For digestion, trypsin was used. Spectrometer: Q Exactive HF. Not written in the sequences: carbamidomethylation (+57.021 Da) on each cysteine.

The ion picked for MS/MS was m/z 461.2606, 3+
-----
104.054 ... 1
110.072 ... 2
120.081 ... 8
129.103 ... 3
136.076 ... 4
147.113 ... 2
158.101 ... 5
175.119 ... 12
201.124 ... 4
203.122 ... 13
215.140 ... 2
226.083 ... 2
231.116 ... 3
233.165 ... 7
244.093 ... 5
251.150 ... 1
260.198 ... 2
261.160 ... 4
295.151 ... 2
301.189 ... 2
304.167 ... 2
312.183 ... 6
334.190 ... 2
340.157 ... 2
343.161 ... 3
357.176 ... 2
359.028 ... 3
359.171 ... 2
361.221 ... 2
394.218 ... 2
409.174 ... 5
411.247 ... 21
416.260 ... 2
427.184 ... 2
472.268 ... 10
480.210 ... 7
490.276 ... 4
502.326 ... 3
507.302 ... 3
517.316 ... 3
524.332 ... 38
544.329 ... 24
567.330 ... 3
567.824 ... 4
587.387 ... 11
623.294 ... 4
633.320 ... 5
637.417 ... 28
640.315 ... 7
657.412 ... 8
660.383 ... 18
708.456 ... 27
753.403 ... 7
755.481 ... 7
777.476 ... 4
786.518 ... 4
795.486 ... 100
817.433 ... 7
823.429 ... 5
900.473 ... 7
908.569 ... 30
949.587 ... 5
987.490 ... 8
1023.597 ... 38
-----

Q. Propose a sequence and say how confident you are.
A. MVQDISALLVHR
Confidence: 99%

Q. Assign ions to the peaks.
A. 795.486 = y7, 524.332 = y4, 1023.597 = y9, 908.569 = y8, 637.417 = y5, 708.456 = y6, 411.247 = y3, 203.122 = a2, 175.119 = y1, 312.183 = y2, 244.093 = QD internal, 201.124 = IS internal, 777.476 = y7-H2O, 567.824 = y10-NH3 2+, 343.161 = VQD internal, 507.302 = y4-NH3, 231.116 = b2, 567.330 = y10-H2O 2+, 357.176 = QDI internal, 359.171 = b3, 295.151 = y2-NH3, 110.072 = Imm-H, 394.218 = y3-NH3, 104.054 = Imm-M

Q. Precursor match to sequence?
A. Error +3.8 ppm vs. calculated m/z 461.2589.